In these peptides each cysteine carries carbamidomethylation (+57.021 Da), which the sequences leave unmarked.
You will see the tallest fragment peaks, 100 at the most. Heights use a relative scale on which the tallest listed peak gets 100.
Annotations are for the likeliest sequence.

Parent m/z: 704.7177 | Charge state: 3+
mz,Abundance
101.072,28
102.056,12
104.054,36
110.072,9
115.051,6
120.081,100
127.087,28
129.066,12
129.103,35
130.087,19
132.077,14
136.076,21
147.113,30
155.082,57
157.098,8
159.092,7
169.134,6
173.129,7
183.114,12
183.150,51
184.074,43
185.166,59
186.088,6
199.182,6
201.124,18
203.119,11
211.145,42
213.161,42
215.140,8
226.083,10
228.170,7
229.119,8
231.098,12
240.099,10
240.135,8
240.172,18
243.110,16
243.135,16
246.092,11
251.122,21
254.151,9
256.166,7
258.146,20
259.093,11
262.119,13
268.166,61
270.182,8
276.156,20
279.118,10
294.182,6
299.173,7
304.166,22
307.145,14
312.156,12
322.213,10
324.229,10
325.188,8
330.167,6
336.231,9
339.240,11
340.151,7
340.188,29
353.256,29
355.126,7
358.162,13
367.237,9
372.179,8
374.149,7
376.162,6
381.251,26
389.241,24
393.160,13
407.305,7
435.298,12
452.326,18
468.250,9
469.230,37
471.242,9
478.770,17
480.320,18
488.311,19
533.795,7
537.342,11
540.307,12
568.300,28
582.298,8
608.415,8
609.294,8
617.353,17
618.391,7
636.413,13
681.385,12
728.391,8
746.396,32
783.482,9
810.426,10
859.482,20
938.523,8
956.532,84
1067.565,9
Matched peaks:
147.11: y1
276.16: y2
389.24: y3
488.31: y4
617.35: y5
746.40: y6
859.48: y7
956.53: y8
478.77: y8++
155.08: b2
268.17: b3
381.25: b4
480.32: b5
537.34: b6
636.41: b7
783.48: b8
129.10: y1-H2O
130.09: y1-NH3
258.15: y2-H2O
728.39: y6-H2O
938.52: y8-H2O
1067.57: y9-NH3
533.80: y9-H2O++
127.09: a2
240.17: a3
353.26: a4
452.33: a5
608.42: a7
157.10: internal VG
183.15: internal PL-CO
185.17: internal LV-CO
201.12: internal EV-CO
211.15: internal PL
213.16: internal LV
215.14: internal LE-CO
229.12: internal EV
231.10: internal EE-CO
243.11: internal NQ
243.14: internal LE
246.09: internal MN
251.12: internal FM-CO
256.17: internal VGV
259.09: internal EE
270.18: internal LVG
279.12: internal FM
304.17: internal GVF
324.23: internal PLL
340.15: internal EEV-H2O
340.19: internal PLE
358.16: internal EEV
372.18: internal LEE
374.15: internal MNQ
393.16: internal FMN
468.25: internal QPLE
469.23: internal PLEE
568.30: internal PLEEV
681.39: internal PLEEVL
101.07: Q immonium
102.06: E immonium
104.05: M immonium
120.08: F immonium
Likeliest peptide: GPLLVGVFMNQPLEEVLEK (prob. 99%)
Theoretical neutral mass: 2111.1337 Da; Mass error: -1.1 ppm; Share of listed intensity explained: 78%; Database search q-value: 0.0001; Protein: Multifunctional tryptophan biosynthesis protein (trp-1, P00908); Position in protein: 612-630; Organism: Neurospora crassa

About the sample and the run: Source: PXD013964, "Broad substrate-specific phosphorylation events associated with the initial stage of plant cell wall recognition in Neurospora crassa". Sample source (organism): Neurospora crassa. Sample conditions: strain: FGSC 2489; genotype: wild type; medium: Vogel's salts, pre-grown on 2% sucrose; treatment: D-xylose; dose: 2 mM; time: 2 minute. Protease used: trypsin. Instrument used: Q Exactive.